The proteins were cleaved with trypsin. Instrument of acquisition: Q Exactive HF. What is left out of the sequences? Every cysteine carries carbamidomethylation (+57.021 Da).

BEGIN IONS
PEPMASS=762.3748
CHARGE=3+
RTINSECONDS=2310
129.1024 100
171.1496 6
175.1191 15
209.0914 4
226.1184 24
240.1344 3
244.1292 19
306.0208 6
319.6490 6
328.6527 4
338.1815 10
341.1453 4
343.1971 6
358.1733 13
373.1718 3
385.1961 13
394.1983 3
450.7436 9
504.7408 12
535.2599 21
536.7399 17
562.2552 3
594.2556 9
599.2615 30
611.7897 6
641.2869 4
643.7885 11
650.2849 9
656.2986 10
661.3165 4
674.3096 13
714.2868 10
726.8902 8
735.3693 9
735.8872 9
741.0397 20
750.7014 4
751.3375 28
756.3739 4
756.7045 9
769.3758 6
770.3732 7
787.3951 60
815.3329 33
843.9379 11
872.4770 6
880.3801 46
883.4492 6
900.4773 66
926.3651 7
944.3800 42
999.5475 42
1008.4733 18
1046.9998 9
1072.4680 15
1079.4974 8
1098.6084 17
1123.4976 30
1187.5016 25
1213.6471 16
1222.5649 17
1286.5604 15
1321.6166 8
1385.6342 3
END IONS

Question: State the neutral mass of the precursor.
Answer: 2284.103 Da. Working: subtract the proton mass 1.00728 from the m/z, then multiply by 3.

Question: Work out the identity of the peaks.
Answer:
175.1191	y1
338.1815	y2
599.2615	y4
714.2868	y5
815.3329	y6
944.3800	y7
1072.4680	y8
536.7399	y8++
1187.5016	y9
594.2556	y9++
1286.5604	y10
643.7885	y10++
1385.6342	y11
358.1733	b4
674.3096	b7
787.3951	b8
394.1983	b8++
900.4773	b9
450.7436	b9++
999.5475	b10
1098.6084	b11
1213.6471	b12
735.8872	b14++
843.9379	b16++
535.2599	y4-CH4SO
650.2849	y5-CH4SO
751.3375	y6-CH4SO
880.3801	y7-CH4SO
926.3651	y7-H2O
1008.4733	y8-CH4SO
504.7408	y8-CH4SO++
1123.4976	y9-CH4SO
562.2552	y9-CH4SO++
1222.5649	y10-CH4SO
611.7897	y10-CH4SO++
226.1184	b3-NH3
341.1453	b4-NH3
656.2986	b7-H2O
328.6527	b7-H2O++
769.3758	b8-H2O
770.3732	b8-NH3
385.1961	b8-H2O++
883.4492	b9-NH3
726.8902	b14-H2O++
1046.9998	b19-H2O++
741.0397	prec-CH4SO+++
756.3739	prec-H2O+++
756.7045	prec-NH3+++
244.1292	int. DK
343.1971	int. VDK
373.1718	int. DKE

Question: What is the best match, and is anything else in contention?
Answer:
1) KGGDQTSLLVVDKETDNM(ox)YR	0.99

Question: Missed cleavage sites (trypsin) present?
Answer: 2 (after K1 and K13).